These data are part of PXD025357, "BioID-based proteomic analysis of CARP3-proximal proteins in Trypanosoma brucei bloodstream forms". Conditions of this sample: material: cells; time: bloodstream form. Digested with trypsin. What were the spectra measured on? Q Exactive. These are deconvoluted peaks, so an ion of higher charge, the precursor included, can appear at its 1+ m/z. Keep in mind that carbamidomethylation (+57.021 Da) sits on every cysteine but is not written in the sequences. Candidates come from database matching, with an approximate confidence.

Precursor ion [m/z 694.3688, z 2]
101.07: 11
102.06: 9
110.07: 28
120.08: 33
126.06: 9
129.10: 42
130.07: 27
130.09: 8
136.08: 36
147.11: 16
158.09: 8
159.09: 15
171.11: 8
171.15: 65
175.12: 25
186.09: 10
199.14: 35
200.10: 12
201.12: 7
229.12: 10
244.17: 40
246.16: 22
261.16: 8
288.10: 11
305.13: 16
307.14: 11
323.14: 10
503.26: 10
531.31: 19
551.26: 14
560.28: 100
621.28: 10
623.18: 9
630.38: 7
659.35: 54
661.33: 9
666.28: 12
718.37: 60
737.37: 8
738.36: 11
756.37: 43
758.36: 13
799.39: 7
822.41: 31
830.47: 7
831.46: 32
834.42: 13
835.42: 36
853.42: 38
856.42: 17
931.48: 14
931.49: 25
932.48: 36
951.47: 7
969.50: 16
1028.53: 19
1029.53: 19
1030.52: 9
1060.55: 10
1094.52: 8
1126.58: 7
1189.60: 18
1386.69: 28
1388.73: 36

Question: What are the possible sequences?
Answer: VVEETEAVSTVPK
Assignment confidence: very high, 99%
Close rivals: none found

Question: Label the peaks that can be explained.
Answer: Imm-E at 102.06, y1-H2O at 129.10, y1-NH3 at 130.09, y1 at 147.11, a2 at 171.15, b2 at 199.14, y2 at 244.17, y5 at 531.31, y6 at 630.38, b7 at 758.36, y8 at 830.47, y10 at 1060.55, y11 at 1189.60

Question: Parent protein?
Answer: Uncharacterized protein (Tb07.26A24.280, Q57XA0), residues 157 to 169.

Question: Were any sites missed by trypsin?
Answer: None.

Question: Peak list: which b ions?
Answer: b2 and b7.

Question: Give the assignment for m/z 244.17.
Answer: Peak at m/z 244.17, assigned y2: the last 2 residues (PK), charge 1+.